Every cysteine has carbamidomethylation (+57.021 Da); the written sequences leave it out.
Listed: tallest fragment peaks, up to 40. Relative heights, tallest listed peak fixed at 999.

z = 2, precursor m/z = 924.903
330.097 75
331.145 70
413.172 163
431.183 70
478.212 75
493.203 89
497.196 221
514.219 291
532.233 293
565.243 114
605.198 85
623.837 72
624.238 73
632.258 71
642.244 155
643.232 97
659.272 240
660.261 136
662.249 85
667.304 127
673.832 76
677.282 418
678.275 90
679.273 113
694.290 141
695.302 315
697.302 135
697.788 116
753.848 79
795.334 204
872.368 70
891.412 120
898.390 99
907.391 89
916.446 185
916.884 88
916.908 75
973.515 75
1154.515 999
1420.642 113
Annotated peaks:
mz,ion
1154.52,y10
677.28,b6-H2O
695.30,b6
532.23,b5
514.22,b5-H2O
795.33,y7
413.17,b4-H2O
694.29,y6
667.30,a6
891.41,b8
565.24,y5
678.28,b6-NH3
478.21,y4
431.18,b4
Suggested sequence: NQSTTYPVYTESTDDK
Confidence: 0.99
PTMs: none
Theoretical neutral mass: 1847.8061 Da
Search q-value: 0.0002
Protein: Adenomatous polyposis coli protein (APC, P25054)
Protein positions: 1070-1085
Taxon: Homo sapiens
Measured neutral mass: 1847.791 Da

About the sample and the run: Organism(s): Homo sapiens. The peptides result from digestion with trypsin. The instrument was Bruker Daltonics timsTOF series.